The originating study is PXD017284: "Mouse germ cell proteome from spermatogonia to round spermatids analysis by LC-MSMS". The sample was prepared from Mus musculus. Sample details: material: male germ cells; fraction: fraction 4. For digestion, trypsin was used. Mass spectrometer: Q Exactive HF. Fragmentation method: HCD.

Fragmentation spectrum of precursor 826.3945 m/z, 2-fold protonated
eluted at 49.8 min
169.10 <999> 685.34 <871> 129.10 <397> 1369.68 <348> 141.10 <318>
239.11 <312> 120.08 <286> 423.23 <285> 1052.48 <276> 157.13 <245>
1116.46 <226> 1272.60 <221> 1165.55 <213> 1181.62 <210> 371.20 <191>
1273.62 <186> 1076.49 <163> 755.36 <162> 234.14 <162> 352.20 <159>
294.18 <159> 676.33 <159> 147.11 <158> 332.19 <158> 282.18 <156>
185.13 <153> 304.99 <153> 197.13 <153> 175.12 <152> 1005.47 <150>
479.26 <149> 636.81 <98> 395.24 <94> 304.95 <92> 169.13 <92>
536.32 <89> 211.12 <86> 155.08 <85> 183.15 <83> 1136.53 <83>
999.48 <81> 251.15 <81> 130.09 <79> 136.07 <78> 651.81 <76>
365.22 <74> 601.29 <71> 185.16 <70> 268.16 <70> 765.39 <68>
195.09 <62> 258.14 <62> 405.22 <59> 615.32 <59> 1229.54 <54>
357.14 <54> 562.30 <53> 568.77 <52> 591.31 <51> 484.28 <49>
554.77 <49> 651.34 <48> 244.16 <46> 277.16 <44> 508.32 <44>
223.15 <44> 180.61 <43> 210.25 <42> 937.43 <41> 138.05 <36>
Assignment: AITHLN[+0.9840]NNFM[+15.9949]FGQK, leaning; or AITHLNN[+0.9840]NFM[+15.9949]FGQK, doubtful
The site of the modification is ambiguous.
Species: Mus musculus
Marked peaks under the best match: imm. F at 120.08, y_1-H2O at 129.10, y_1-NH3 at 130.09, y_1 at 147.11, a_2 at 157.13, b_2 at 185.13, y_2-NH3 at 258.14, b_3-H2O at 268.16, y_3 at 332.19, int. ITH at 352.20, a_4 at 395.24, b_4-H2O at 405.22, b_4 at 423.23, y_4 at 479.26, a_5 at 508.32, b_5 at 536.32, b_6 at 651.34, b_11-H2O++ at 651.81, b_7 at 765.39, y_9-CH4SO at 1052.48, y_9 at 1116.46, y_10-CH4SO at 1165.55, y_10 at 1229.54